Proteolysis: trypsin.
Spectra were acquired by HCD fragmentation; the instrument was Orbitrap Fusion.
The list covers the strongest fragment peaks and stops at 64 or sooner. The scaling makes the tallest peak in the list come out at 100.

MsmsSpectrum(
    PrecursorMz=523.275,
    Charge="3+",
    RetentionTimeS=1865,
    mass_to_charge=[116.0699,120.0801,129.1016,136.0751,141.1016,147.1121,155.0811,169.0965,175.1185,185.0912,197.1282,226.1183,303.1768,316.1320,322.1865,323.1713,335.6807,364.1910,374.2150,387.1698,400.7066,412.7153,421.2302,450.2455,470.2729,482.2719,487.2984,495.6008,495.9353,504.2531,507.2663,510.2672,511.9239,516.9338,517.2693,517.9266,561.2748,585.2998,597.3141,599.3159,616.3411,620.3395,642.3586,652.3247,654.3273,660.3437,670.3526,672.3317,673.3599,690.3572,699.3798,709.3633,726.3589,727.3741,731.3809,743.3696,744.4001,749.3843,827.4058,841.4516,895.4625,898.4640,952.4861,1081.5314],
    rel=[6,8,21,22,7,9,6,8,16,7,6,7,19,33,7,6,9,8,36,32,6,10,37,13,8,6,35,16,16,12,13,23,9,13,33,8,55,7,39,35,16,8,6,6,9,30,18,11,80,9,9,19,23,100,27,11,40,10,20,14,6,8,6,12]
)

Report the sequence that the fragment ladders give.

Since the precursor at m/z 523.275 has charge 3+, its neutral mass is 1566.803 Da.

y series, read from the C-terminus, starting from water plus a proton (19.018):
y1 175.1185: +156.1007 = R
y? 303.1768: +128.0583 = a gap consistent with Q, or A + G
y? 374.2150: +71.0382 = A
y? 487.2984: +113.0834 = L/I
y? 616.3411: +129.0427 = E
y? 673.3599: +57.0188 = G
y? 744.4001: +71.0402 = A
y? 841.4516: +97.0515 = P
From the end of the y ladder to the whole peptide (MH+): 726.36 = a stretch of undetermined residues

Reading from the N-terminal end, the b series starts at a proton (1.007):
b? 470.2729: +469.2656 = a stretch of undetermined residues
b? 599.3159: +129.0430 = E
b? 670.3526: +71.0367 = A
b? 727.3741: +57.0215 = G
b? 895.4625: +168.0884 = a gap consistent with A + P
b? 952.4861: +57.0236 = G
b? 1081.5314: +129.0453 = E

So far the sequence reads (469.2656 Da)EAGPAGELA(128.0583 Da)R, with masses in place of the unread parts. Any L could be I.

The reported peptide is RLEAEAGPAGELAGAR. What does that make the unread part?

RLEA weighs 469.265, for the gap of 469.2656.
GA weighs 128.059, for the gap of 128.0583.
The whole peptide comes to 1566.811 Da, against 1566.803 measured.

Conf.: firm, 99%
Peak assignments:
ion	m/z
int. PA-CO	141.1016
int. GP	155.0811
int. PA	169.0965
y1	175.1185
int. AGP	226.1183
y3	303.1768
b6++	335.6807
b7++	364.1910
y4	374.2150
b8++	412.7153
y9++	421.2302
b4	470.2729
y5	487.2984
prec-H2O+++	517.2693
y13++	585.2998
b5	599.3159
y6	616.3411
a6	642.3586
b6	670.3526
y7	673.3599
a7	699.3798
b7-H2O	709.3633
b7	727.3741
y8	744.4001
y9	841.4516
b9	895.4625
b10	952.4861
b11	1081.5314